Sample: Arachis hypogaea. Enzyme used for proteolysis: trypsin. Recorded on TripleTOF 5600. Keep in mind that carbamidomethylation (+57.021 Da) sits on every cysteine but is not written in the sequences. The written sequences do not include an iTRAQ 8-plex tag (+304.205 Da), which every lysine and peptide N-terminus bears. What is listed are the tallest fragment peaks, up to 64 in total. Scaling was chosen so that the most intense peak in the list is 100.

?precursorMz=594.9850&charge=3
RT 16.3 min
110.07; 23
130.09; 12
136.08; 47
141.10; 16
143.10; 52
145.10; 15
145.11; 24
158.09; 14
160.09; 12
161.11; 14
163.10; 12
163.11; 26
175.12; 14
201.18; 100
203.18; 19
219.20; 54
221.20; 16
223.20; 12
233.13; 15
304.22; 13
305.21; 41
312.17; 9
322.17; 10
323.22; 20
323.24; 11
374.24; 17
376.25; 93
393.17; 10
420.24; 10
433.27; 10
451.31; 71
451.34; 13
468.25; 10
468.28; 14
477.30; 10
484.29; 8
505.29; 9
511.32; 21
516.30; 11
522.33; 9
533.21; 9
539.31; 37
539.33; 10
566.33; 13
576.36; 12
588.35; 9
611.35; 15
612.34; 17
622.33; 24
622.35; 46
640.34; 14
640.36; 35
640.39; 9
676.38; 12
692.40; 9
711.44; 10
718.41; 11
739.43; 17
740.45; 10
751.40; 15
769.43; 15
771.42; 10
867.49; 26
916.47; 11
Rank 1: AYTVQFGTCK
Probability: 99%
Chemical formula: C66[13C]14H127N19[15N]2O22S | Mass error: -14.8 ppm | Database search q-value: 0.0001 | Measured neutral mass: 1781.933 Da
Ions assigned: imm Y (136.08), tag ion (305.21), b1 (376.25), y1 (451.31), a2 (511.32), b2 (539.31), y2 (611.35), b3-H2O (622.35), b3 (640.36), b4 (739.43), y4-H2O (751.40), y4 (769.43), b5 (867.49), y5 (916.47)